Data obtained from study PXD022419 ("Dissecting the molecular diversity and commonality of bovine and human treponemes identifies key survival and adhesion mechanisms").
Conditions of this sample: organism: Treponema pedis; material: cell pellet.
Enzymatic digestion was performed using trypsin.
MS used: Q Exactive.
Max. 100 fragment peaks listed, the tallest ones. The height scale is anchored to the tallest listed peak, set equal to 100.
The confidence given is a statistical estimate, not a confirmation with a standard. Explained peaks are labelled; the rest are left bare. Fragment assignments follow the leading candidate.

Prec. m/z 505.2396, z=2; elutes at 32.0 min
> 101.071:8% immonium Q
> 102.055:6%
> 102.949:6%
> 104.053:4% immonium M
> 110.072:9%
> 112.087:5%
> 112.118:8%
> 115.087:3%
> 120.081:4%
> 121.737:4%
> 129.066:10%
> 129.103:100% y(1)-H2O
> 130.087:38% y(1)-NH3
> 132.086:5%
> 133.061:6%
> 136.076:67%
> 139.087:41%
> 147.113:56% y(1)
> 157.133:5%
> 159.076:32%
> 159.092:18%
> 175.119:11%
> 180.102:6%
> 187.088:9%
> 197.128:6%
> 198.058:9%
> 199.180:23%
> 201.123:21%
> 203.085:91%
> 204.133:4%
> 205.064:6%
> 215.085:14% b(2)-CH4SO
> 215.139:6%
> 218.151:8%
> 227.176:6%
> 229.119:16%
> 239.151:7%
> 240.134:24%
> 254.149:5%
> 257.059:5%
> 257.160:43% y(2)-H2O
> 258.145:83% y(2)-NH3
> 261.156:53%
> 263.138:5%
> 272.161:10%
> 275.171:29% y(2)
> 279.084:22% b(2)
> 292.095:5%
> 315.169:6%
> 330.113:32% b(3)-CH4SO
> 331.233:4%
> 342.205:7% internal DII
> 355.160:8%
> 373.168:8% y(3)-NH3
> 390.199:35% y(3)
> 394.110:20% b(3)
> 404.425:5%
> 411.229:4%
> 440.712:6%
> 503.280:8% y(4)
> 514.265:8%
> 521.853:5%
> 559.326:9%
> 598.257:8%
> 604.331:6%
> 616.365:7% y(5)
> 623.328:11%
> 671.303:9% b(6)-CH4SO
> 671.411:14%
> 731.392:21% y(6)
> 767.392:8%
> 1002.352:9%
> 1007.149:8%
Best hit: M(ox)MDIIDQK (70%); or MM(ox)DIIDQK (25%)
Observed mass: 1008.465 Da